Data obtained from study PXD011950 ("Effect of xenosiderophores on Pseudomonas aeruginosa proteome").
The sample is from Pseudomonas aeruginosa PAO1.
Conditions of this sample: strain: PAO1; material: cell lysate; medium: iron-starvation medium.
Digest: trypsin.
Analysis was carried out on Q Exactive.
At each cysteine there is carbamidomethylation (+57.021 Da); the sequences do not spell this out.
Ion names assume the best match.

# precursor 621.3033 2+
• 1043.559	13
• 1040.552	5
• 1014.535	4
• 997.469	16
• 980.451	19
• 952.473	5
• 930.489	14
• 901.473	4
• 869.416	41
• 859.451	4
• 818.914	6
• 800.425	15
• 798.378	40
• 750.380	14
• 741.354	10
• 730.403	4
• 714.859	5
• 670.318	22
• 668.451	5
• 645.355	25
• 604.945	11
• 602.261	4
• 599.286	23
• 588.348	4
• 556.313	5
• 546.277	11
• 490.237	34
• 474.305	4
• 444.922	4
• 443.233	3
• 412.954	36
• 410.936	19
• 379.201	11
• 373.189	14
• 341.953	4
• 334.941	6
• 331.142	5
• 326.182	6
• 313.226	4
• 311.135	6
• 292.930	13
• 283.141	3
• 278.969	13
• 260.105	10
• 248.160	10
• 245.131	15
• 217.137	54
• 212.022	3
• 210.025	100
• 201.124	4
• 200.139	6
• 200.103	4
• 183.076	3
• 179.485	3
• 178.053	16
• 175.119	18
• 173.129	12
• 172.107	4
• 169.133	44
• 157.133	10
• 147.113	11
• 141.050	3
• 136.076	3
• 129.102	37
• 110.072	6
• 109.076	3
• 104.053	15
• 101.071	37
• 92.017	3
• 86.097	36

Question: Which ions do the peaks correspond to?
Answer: 147.113 -> y1 +K | 248.160 -> y2 +T | 379.201 -> y3 +M | 599.286 -> y5 +GY | 670.318 -> y6 +A | 741.354 -> y7 +A | 798.378 -> y8 +G | 869.416 -> y9 +A | 997.469 -> y10 +Q | 245.131 -> b2 +LM | 373.189 -> b3 +Q | 129.102 -> y1-H2O | 980.451 -> y10-NH3 | 490.237 -> y10-H2O(2+) | 217.137 -> a2 | 200.103 -> int(AGA) | 331.142 -> int(MQA) | 86.097 -> L/I immonium | 101.071 -> Q immonium | 104.053 -> M immonium | 136.076 -> Y immonium

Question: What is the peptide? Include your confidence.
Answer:
1. LMQAGAAGYMTK, 0.99

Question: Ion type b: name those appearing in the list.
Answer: b2 and b3.

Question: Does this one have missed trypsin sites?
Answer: Missed cleavages: none.

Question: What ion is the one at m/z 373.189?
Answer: At m/z 373.189: b3, corresponding to the first 3 residues (LMQ), charge 1+.

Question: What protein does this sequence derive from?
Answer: Response regulator GacA (gacA, Q51373), residues 93 to 104.